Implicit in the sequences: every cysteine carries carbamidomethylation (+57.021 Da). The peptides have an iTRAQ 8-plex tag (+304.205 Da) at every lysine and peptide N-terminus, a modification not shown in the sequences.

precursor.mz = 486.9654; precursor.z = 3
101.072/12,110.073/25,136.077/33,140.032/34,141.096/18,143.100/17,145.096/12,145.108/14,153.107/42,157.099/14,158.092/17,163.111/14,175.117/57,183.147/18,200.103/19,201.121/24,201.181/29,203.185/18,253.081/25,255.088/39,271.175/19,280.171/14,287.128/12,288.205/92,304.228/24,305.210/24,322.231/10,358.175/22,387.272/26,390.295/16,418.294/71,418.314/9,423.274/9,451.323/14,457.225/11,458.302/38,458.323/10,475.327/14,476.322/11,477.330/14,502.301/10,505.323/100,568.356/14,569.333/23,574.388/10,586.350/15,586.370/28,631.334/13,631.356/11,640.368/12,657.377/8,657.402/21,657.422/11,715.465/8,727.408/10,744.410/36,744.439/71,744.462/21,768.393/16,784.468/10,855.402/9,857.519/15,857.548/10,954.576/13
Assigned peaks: y1 at 175.117 | y2 at 288.205 | y3 at 387.272 | y4 at 458.302 | y5 at 586.370 | y6 at 657.402 | y7 at 744.439 | y8 at 857.519 | y9 at 954.576 | b1 at 418.294 | b2 at 505.323 | b4 at 715.465 | y1-NH3 at 158.092 | y2-NH3 at 271.175 | y5-NH3 at 569.333 | y6-NH3 at 640.368 | y7-NH3 at 727.408 | b5-H2O at 784.468 | a1 at 390.295 | a2 at 477.330 | a3 at 574.388 | internal-AQ at 200.103 | internal-LS at 201.121 | internal-SAQA at 358.175 | immonium Q at 101.072 | cleaved tag at 305.210
Best hit: LSPLSAQAVLR
Conf.: almost certain, 99%
Modifications: only the fixed ones; Molecular formula: C58[13C]7H115N18[15N]O18; Theoretical neutral mass: 1457.8873 Da; Precursor error: -8.8 ppm; Cleavages seen: 10 of 10; Observed mass: 1457.874 Da; Order taken from the database: none

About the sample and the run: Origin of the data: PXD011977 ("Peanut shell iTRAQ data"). The biological material was derived from Arachis hypogaea. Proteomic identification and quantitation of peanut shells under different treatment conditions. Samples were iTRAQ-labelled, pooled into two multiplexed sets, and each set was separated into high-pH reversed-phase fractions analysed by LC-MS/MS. Sample conditions: run type: fraction series; material: shell; extract: high-pH reversed-phase peptide fraction; itraq channels: mixed treatment conditions. Proteins were proteolysed with trypsin. Instrument: TripleTOF 5600.